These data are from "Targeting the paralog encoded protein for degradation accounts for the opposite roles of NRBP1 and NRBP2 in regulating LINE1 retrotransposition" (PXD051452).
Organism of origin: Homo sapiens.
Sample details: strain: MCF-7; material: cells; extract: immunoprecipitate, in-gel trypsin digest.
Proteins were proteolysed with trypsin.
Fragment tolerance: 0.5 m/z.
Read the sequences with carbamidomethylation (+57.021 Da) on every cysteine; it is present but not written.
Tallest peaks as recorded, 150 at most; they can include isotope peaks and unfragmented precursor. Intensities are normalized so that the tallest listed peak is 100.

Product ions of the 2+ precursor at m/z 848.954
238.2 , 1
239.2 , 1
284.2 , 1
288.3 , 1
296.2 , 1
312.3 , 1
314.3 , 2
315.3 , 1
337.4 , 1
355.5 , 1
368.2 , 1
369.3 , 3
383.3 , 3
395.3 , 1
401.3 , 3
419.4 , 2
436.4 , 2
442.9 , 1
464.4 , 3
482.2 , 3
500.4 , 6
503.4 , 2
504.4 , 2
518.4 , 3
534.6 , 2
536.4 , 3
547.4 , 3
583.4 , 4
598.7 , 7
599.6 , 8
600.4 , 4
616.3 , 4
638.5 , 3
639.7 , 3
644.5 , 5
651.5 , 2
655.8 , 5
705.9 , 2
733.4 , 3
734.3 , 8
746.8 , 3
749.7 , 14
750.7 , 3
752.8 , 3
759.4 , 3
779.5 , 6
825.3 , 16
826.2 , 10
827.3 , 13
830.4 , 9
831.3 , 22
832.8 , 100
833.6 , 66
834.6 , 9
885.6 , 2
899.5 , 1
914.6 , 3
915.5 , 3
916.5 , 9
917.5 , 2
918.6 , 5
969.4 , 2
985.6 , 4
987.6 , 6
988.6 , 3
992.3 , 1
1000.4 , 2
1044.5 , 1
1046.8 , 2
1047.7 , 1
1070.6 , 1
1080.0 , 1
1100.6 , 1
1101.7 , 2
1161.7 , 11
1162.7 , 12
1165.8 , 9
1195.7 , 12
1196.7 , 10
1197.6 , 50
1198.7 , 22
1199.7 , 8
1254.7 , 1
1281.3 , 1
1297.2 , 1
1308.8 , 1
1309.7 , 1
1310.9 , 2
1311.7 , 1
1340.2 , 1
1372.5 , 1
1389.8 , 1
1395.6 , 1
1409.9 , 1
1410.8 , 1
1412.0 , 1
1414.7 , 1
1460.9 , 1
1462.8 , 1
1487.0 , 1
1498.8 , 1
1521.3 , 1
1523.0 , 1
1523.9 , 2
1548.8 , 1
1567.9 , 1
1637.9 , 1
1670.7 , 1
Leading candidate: VVSTLPITHQDW[Dioxidation]LR (25%); anything else (75%)
Ions assigned: y9 = 1197.6, y9+i = 1198.7, y5 = 749.7, y9²⁺ = 599.6, y7 = 987.6, b5 = 500.4, b4-H2O = 369.3, b5-H2O = 482.2, y5+i = 750.7, y7+i = 988.6